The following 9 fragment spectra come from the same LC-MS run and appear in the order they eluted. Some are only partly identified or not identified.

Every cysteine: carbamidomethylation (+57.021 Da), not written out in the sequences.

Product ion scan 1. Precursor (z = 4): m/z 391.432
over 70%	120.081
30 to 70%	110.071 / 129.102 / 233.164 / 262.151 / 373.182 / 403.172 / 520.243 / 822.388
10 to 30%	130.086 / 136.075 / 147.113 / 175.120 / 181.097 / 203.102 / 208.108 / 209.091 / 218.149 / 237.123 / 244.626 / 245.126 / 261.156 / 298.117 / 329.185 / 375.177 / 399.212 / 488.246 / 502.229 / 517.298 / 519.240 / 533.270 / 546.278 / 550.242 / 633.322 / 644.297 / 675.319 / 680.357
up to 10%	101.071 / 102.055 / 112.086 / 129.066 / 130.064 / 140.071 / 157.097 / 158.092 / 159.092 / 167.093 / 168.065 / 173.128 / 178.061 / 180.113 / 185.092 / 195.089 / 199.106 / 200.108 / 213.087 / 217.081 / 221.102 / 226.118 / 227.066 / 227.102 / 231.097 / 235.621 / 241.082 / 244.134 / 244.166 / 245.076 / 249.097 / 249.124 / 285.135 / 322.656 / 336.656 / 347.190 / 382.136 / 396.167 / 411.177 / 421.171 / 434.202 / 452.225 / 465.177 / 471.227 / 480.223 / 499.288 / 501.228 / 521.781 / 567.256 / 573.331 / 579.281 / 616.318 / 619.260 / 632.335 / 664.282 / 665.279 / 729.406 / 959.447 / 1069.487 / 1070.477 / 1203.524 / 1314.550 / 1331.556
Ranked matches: none found

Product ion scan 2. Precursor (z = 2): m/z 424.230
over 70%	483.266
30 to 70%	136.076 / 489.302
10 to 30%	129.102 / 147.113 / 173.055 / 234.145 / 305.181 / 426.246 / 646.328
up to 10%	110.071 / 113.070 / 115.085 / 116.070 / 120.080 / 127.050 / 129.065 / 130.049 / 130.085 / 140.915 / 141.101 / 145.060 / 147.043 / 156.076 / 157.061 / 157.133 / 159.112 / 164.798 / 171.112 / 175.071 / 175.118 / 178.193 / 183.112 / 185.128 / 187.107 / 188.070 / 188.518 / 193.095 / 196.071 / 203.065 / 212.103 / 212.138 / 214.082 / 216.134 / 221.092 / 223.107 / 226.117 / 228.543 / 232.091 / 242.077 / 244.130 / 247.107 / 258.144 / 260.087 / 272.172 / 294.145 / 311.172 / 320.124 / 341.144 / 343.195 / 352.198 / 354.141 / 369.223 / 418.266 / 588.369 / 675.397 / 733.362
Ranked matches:
1. DGSVAIASK	0.90
Formula: C35H62N10O14
Peak assignments: 489.302 -> y5, 305.181 -> y3, 129.102 -> y1-H2O, 234.145 -> y2, 147.113 -> y1, 173.055 -> b2, 418.266 -> y4, 242.077 -> b3-H2O, 588.369 -> y6, 145.060 -> a2, 260.087 -> b3, 130.085 -> y1-NH3, 258.144 -> internal SVA, 232.091 -> a3, 216.134 -> y2-H2O, 341.144 -> b4-H2O, 675.397 -> y7, 226.117 -> internal GSV-H2O, 343.195 -> internal AIAS, 244.130 -> internal GSV

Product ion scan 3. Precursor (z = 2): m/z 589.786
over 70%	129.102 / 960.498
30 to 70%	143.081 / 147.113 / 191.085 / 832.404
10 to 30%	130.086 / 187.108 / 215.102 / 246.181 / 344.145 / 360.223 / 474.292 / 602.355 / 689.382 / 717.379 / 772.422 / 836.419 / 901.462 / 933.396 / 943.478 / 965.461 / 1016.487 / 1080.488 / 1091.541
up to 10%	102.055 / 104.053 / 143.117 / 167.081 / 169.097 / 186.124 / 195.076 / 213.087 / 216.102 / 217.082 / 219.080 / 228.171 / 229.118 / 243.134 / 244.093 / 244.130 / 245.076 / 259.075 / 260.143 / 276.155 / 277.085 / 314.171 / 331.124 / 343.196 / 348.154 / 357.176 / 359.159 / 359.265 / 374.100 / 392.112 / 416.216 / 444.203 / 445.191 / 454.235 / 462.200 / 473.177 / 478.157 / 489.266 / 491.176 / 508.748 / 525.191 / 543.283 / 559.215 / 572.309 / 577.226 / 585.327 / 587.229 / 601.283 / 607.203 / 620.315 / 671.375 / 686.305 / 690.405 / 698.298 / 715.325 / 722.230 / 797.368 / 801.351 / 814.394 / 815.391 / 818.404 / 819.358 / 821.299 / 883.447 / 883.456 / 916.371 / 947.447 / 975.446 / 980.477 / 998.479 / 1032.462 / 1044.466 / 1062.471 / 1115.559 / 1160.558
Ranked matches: none found

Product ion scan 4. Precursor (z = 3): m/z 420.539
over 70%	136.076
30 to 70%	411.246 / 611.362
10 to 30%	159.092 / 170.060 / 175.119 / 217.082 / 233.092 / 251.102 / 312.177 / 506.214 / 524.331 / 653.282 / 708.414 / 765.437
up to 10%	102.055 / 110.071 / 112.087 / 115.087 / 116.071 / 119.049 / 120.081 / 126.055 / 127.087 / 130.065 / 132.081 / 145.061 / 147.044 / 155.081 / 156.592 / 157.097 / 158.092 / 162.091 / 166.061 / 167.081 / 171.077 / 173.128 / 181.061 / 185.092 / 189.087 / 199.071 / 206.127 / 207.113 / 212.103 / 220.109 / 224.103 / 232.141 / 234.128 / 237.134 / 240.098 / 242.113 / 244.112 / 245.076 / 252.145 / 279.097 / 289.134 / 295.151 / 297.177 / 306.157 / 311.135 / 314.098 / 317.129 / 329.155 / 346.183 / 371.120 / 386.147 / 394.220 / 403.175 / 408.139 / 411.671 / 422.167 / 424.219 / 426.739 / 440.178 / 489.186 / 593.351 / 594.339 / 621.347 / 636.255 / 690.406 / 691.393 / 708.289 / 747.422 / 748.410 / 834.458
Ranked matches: none found

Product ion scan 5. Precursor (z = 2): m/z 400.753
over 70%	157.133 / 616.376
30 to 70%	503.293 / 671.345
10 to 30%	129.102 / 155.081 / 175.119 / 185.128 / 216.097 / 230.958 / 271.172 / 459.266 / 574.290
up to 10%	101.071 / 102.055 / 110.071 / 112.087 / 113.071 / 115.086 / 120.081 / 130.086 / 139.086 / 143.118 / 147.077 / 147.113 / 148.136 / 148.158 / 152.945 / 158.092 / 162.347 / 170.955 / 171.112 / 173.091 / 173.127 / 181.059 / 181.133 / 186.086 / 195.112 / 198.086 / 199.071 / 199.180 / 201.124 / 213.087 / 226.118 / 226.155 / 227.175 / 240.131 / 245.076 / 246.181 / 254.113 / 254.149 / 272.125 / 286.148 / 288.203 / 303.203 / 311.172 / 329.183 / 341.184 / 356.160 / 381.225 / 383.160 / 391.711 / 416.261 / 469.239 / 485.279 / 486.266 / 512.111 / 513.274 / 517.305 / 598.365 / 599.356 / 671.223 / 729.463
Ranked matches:
1. ALLSQLR	0.95
Formula: C35H65N11O10
Peak assignments: 616.376 -> y5, 157.133 -> a2, 503.293 -> y4, 175.119 -> y1, 185.128 -> b2, 216.097 -> internal SQ, 416.261 -> y3, 199.180 -> internal LL-CO, 598.365 -> y5-H2O, 158.092 -> y1-NH3, 329.183 -> internal LSQ, 311.172 -> internal LSQ-H2O, 101.071 -> Q immonium, 486.266 -> y4-NH3, 288.203 -> y2, 729.463 -> y6, 599.356 -> y5-NH3, 173.127 -> internal LS-CO, 485.279 -> y4-H2O, 227.175 -> internal LL, 198.086 -> internal SQ-H2O, 201.124 -> internal LS, 112.087 -> R-NH3 immonium

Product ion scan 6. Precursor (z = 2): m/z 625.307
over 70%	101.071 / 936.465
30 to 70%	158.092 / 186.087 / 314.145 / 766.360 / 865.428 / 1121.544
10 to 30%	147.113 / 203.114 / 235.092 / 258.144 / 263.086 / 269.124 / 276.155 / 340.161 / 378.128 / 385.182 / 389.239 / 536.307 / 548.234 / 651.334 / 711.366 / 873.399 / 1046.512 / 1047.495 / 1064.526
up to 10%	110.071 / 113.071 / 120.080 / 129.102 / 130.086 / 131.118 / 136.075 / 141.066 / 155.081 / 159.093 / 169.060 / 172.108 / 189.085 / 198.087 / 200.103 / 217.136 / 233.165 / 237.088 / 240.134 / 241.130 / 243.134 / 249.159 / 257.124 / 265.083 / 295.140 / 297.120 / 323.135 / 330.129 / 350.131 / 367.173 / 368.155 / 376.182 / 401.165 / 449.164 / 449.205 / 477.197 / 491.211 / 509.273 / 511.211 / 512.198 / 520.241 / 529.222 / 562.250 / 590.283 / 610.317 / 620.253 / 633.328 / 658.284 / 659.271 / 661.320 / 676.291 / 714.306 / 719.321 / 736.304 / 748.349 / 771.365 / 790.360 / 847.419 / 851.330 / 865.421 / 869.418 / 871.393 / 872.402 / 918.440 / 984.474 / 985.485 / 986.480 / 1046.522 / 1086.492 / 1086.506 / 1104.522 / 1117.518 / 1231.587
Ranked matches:
1. QQGAQYVWNR	0.55
Peak assignments: 101.071 -> a1, 936.465 -> y7, 865.428 -> y6, 314.145 -> b3, 1121.544 -> y9, 158.092 -> y1-NH3, 385.182 -> b4, 297.120 -> b3-NH3, 257.124 -> b2, 1104.522 -> y9-NH3, 659.271 -> b6-NH3, 368.155 -> b4-NH3, 136.075 -> Y immonium, 367.173 -> b4-H2O, 159.093 -> W immonium

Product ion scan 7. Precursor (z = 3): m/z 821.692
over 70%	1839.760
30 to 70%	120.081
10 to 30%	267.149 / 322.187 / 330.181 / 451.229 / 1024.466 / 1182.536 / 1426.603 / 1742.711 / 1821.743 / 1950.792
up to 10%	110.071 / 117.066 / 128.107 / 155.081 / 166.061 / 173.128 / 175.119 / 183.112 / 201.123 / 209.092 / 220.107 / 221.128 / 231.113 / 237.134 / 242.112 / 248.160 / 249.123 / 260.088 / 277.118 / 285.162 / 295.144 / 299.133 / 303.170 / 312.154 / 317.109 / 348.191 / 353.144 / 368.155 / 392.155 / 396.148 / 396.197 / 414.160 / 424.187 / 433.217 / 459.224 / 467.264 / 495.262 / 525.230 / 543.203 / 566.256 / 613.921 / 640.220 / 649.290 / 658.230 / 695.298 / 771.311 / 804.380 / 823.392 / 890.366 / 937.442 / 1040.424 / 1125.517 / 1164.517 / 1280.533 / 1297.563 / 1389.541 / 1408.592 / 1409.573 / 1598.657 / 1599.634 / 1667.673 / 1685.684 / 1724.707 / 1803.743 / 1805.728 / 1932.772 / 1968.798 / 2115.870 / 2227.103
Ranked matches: unassigned

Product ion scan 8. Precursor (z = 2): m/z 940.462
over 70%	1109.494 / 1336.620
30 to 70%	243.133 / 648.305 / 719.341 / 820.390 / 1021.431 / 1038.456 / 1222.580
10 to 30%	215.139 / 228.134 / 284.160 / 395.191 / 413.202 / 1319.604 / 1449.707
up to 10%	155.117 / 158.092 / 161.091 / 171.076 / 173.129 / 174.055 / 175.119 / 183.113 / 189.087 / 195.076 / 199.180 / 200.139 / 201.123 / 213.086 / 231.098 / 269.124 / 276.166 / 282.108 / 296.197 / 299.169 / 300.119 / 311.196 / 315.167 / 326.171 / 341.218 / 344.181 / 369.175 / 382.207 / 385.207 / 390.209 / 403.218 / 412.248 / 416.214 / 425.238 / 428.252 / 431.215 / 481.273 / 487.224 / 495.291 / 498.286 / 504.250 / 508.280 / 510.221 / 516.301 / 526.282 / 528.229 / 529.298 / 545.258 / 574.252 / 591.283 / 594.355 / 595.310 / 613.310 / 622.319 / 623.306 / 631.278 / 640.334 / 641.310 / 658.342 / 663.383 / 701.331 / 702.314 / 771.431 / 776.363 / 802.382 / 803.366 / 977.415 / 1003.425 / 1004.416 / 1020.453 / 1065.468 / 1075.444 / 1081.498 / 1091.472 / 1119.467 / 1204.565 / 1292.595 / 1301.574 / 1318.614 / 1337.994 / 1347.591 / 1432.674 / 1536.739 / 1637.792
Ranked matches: no reliable match

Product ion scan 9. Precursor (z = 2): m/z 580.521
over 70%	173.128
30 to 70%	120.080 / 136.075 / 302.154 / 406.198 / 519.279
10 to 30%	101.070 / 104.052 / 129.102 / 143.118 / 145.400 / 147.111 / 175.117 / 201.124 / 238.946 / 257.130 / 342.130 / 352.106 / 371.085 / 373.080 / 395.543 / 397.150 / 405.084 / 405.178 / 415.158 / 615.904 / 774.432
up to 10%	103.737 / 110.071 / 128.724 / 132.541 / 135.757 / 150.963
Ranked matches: no peptide assigned

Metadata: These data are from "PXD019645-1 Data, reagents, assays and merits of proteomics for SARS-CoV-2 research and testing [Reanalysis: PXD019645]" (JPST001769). Digest: trypsin. Mass spectrometer used: Orbitrap Fusion Lumos.